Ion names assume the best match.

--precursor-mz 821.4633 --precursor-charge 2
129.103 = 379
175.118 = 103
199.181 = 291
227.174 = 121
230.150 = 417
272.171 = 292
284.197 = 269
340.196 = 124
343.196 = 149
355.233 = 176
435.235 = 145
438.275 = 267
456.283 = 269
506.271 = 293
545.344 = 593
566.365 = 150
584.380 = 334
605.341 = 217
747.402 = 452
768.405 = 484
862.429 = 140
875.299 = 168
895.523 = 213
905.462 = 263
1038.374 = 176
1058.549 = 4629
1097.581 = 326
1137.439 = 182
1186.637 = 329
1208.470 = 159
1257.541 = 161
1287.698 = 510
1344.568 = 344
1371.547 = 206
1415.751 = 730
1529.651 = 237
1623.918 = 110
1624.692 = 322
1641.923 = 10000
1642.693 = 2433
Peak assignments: {"y1": 175.118, "a2": 199.181, "b2": 227.174, "b3": 284.197, "int(IGAT)": 343.196, "b4": 355.233, "b5-H2O": 438.275, "b5": 456.283, "y5": 545.344, "b6-H2O": 566.365, "b6": 584.380, "y7": 747.402, "y8": 862.429, "b9": 895.523, "y10": 1058.549, "b11": 1097.581, "y11": 1186.637, "y12": 1287.698, "y14": 1415.751, "precursor": 1641.923}
Suggested sequence: IIGATKPVDSDVGTIR
P(correct): 99%
Close rivals: -
Formula: C71H124N20O24; Precursor error: +1.4 ppm; Matched intensity: 74%; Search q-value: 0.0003; Protein match: Nucleoside diphosphate kinase (E5676_scaffold291G00140, A0A5A7TZ01); Measured neutral mass: 1640.912 Da; Order not shown by the fragments: P7-V8, S10-D11, V12-I15

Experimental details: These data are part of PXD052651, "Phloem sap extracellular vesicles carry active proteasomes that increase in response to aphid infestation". The biological source of the sample is Cucumis melo var. momordica. Experimental condition: material: phloem sap extracellular vesicles. The proteins underwent trypsin digestion. The instrument used was TripleTOF 5600.